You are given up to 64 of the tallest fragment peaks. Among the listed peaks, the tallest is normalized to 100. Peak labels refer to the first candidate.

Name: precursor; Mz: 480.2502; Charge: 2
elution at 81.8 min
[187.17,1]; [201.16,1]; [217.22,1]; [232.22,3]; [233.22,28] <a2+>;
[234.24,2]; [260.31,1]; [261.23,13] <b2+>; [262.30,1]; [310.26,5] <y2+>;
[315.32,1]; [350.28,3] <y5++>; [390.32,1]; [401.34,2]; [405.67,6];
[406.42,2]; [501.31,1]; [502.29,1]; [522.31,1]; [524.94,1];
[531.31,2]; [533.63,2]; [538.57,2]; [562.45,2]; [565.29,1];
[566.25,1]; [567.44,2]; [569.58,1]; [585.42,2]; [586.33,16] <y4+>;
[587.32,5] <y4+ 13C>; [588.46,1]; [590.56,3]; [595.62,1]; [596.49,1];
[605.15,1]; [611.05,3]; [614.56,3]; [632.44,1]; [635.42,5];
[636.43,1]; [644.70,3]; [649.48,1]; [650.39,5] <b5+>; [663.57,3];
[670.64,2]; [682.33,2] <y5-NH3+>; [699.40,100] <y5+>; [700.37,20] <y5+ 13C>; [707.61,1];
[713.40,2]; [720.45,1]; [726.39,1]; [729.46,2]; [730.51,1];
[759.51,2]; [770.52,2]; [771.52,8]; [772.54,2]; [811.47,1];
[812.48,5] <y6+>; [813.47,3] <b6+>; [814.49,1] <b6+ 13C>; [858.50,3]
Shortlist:
* FIIM[+15.9949]EYK: 80%

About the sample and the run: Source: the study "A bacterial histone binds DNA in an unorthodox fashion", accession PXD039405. The sample: organism: Bdellovibrio bacteriovorus; material: cells; extract: sucrose gradient top fraction (soluble cytosolic proteins); method: LTQ Orbitrap Velos, CID, 120 min stepped gradient. Digestion enzyme: trypsin. Fragmentation method: CID. The fragment scans are low resolution (about ±0.5 m/z).